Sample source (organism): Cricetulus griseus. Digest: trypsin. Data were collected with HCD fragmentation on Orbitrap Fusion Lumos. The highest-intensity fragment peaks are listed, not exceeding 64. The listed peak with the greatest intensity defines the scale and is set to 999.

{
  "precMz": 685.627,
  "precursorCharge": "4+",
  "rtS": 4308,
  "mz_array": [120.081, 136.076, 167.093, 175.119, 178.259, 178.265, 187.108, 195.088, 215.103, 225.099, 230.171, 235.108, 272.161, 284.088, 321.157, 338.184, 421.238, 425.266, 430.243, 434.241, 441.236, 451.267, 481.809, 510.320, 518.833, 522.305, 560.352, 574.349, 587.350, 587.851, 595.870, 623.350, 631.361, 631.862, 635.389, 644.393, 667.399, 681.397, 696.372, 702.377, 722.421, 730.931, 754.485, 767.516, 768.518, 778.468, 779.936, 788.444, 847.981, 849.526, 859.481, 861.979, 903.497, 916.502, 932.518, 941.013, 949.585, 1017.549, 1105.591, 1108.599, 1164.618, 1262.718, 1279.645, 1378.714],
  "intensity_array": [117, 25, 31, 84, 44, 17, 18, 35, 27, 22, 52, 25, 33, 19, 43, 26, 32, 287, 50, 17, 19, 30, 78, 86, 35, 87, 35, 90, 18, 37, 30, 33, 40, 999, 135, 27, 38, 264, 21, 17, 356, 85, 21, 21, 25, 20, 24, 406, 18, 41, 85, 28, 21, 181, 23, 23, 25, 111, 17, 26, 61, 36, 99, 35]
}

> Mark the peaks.
175.119: y_1 +R | 338.184: y_2 +Y | 451.267: y_3 +L | 522.305: y_4 +A | 635.389: y_5 +L | 722.421: y_6 +S | 859.481: y_7 +H | 430.243: y_7^2 | 916.502: y_8 +G | 1017.549: y_9 +T | 1164.618: y_10 +F | 1279.645: y_11 +D | 1378.714: y_12 +V | 849.526: b_3 +(tmt)-K(tmt)FD | 425.266: b_3^2 | 481.809: b_4^2 +L | 510.320: b_5^2 +G | 574.349: b_6^2 +Q | 1262.718: b_7 +D | 631.862: b_7^2 | 681.397: b_8^2 +V | 730.931: b_9^2 +V | 788.444: b_10^2 +D | 861.979: b_11^2 +F | 941.013: b_13^2 +TG | 702.377: b_15^3 +HS | 321.157: y_2-NH3 | 434.241: y_3-NH3 | 421.238: y_7-H2O^2 | 623.350: b_7-NH3^2 | 779.936: b_10-NH3^2 | 903.497: b_12-H2O^2 | 167.093: internal-GH-CO | 187.108: internal-DV-CO | 195.088: internal-GH | 215.103: internal-DV | 225.099: internal-HS | 272.161: internal-SLA | 120.081: immonium F | 136.076: immonium Y | 230.171: tag ion

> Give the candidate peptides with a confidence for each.
(tmt)-K(tmt)FDLGQDVVDFTGHSLALYR
Chance of being right: 99%

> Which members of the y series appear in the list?
y1, y2, y3, y4, y5, y6, y7, y8, y9, y10, y11 and y12.

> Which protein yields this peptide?
Rab GDP dissociation inhibitor (Gdi2, G3GR73), residues 174 to 193 (shared; other genes: 1).

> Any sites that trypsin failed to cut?
The count is 1, after K1.